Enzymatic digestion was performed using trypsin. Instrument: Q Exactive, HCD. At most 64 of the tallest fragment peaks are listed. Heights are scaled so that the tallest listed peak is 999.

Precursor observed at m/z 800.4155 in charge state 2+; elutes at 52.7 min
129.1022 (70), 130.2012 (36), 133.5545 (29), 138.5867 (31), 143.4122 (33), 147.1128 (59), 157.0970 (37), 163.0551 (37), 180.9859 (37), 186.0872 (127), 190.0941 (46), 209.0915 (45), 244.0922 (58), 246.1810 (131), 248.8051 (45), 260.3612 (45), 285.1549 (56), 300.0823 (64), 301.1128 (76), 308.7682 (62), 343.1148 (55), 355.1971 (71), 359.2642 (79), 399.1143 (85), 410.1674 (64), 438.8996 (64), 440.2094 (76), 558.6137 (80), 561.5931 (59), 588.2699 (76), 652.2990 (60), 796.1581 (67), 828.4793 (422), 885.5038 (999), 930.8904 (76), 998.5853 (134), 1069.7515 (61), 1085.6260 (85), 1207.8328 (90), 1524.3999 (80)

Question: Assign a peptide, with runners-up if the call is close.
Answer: VGQDDSIGPGDTVIVK
How sure: almost certain

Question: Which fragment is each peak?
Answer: y1 +K at 147.1128, y2 +V at 246.1810, y3 +I at 359.2642, y8 at 828.4793, y9 +G at 885.5038, y10 +I at 998.5853, y11 +S at 1085.6260, b2 +VG at 157.0970, b3 +Q at 285.1549, a2 at 129.1022, internal GQ at 186.0872, internal QD at 244.0922, internal GQD at 301.1128, internal SIGP at 355.1971

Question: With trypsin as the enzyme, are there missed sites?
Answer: Count: 0.

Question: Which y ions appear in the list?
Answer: y1, y2, y3, y8, y9, y10 and y11.

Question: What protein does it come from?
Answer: Capsular biosynthesis protein (THSYN_24190, A0A2K8UHB7), residues 152 to 167.